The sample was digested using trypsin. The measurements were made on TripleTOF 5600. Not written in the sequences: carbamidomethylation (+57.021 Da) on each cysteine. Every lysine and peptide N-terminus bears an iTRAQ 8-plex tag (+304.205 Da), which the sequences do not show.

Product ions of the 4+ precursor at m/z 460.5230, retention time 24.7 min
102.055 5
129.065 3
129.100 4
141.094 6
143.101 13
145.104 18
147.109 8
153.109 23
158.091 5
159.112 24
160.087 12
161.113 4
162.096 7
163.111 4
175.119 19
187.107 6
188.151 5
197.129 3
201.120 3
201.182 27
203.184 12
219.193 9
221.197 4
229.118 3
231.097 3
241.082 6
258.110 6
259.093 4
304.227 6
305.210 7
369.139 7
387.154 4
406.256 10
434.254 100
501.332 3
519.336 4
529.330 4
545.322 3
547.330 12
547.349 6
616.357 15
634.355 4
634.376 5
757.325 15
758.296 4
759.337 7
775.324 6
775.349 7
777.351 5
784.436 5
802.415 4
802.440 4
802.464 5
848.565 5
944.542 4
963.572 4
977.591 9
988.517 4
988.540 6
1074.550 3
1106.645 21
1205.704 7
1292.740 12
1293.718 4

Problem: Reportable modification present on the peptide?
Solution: Modifications to report: none.

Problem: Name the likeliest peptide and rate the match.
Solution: ELSVEEQIKR 99%

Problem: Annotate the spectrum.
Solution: 434.254 = b(1), 1106.645 = y(6), 175.119 = y(1), 616.357 = b(3)-H2O, 1292.740 = y(8), 406.256 = a(1), 977.591 = y(5), 305.210 = intact tag, 1205.704 = y(7), 547.349 = b(2), 158.091 = y(1)-NH3, 102.055 = Imm-E, 848.565 = y(4), 634.376 = b(3), 519.336 = a(2), 529.330 = b(2)-H2O, 545.322 = y(6)-NH3^2+

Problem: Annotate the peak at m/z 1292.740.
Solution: It is y(8) at m/z 1292.740: the last 8 residues (SVEEQIKR), charge 1+.

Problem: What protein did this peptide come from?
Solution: LIM domain and actin-binding protein 1 (Lima1, Q9ERG0), residues 733 to 742.

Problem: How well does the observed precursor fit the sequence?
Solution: Theory gives m/z 460.5253; the error is then -5.1 ppm.

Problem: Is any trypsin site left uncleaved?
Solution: 1, C-terminal to K9.